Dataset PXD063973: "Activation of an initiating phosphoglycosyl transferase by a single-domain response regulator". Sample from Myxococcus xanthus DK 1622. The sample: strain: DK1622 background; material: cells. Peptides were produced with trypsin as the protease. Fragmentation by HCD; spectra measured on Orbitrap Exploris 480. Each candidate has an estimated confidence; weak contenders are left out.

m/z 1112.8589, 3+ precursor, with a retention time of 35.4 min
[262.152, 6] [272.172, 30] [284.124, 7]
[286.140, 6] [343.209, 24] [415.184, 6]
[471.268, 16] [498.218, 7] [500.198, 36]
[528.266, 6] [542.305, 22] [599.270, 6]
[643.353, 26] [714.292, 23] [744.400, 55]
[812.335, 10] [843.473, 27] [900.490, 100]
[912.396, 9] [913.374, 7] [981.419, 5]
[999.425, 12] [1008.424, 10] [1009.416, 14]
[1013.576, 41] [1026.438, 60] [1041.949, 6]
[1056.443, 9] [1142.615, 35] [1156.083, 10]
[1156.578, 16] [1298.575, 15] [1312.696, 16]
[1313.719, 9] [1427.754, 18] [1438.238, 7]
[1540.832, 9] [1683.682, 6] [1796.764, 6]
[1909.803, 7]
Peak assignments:
mz,ion
900.490,y9
1026.438,b10
744.400,y7
1013.576,y10
500.198,internal PGETD
1142.615,y11
272.172,y2
843.473,y8
643.353,y6
343.209,y3
714.292,b7
542.305,y5
1427.754,y14
1156.578,y23++ isotope
471.268,y4
1009.416,b10-NH3
1008.424,b10-H2O
1156.083,y23++
912.396,b9
1540.832,y15
498.218,b5
284.124,internal PGE
286.140,internal DGL
599.270,b6
1796.764,b18
415.184,internal TDPT
Assignment: VDPGETDPTNPDTDGDGLLDGLELGVTTAQAPR
Chance of being right: 0.99
Close rivals: none
Formula: C139H222N38O57
Calculated mass: 3335.5641 Da
Precursor mass error: -2.8 ppm
Intensity explained: 84%
Cleavages seen: 17 of 32
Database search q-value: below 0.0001
Protein: Lipoprotein (MXAN_0962, Q1DDQ0)
Protein's organism: Myxococcus xanthus
Neutral mass: 3335.555 Da
Order not shown by the fragments: V1-E5, P8-T9, P11-L18, D20-L22, P32-R33